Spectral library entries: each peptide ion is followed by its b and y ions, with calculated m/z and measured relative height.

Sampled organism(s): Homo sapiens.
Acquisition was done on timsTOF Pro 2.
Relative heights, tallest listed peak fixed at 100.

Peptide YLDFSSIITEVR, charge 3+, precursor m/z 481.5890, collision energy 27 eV
403.230,62.7 "y3"; 504.278,68.3 "y4"; 617.362,100.0 "y5"; 713.314,61.1 "b6"
730.446,33.3 "y6"

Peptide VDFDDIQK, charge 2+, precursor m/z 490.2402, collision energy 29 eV
275.171,16.0 "y2"; 388.255,15.5 "y3"; 477.198,18.5 "b4"; 503.282,34.3 "y4"
592.225,11.3 "b5"; 618.309,26.6 "y5"; 765.378,94.9 "y6"; 833.368,2.8 "b7"
880.405,100.0 "y7"

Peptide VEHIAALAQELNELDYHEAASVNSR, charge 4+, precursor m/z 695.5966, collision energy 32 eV
366.177,18.1 "b3"; 403.232,27.0 "b8(2+)"; 475.262,18.7 "y4"; 479.261,7.1 "b4"
550.298,20.6 "b5"; 562.294,50.9 "y5"; 567.270,16.6 "y10(2+)"; 621.336,33.7 "b6"
624.784,41.7 "y11(2+)"; 633.331,18.7 "y6"; 681.326,28.5 "y12(2+)"; 704.369,3.7 "y7"
734.420,73.9 "b7"; 745.847,36.5 "y13(2+)"; 802.869,100.0 "y14(2+)"; 805.457,31.6 "b8"
833.411,41.7 "y8"; 859.411,58.9 "y15(2+)"; 923.932,25.1 "y16(2+)"; 933.515,7.7 "b9"
970.470,19.3 "y9"; 987.961,20.3 "y17(2+)"; 1023.480,29.4 "y18(2+)"; 1062.558,35.3 "b10"
1074.024,11.0 "b19(2+)"; 1133.533,10.7 "y10"; 1175.642,8.6 "b11"; 1248.560,19.3 "y11"
1361.644,7.7 "y12"